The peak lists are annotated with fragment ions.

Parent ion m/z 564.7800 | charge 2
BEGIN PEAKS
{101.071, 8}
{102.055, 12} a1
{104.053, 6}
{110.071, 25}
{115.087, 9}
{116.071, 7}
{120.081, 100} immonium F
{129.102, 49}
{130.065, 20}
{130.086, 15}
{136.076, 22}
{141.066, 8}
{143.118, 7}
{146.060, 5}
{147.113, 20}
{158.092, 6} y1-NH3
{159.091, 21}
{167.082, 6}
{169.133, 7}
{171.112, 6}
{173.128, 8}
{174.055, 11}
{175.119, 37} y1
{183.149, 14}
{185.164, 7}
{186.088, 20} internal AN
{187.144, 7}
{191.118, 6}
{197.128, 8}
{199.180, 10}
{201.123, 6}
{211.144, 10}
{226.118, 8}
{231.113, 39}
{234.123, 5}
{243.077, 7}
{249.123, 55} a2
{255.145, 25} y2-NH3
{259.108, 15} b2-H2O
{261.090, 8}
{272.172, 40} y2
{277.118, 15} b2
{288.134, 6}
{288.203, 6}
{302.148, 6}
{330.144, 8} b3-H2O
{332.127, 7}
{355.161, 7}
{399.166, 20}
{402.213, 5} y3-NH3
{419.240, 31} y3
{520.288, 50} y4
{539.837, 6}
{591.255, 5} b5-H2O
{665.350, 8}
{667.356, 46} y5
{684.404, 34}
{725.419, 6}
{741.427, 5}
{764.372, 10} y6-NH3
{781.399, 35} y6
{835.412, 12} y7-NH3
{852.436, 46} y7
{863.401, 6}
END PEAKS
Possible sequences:
  EFANFTFPR (very high, 99%)
Mods: none | Formula: C54H73N13O14 | Calculated mass: 1127.5400 Da | Precursor error: +4.8 ppm | Bonds covered: 7 of 8 | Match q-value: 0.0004 | Protein's organism: Homo sapiens | Order not fixed by the main ion series: E1-F2

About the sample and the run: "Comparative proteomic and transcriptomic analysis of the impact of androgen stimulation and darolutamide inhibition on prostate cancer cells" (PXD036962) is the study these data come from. The origin of the sample is Homo sapiens. Sample details: strain: VCaP; material: prostate cancer cell line. Digestion was done with trypsin. Spectra from Q Exactive Plus, fragmentation method HCD.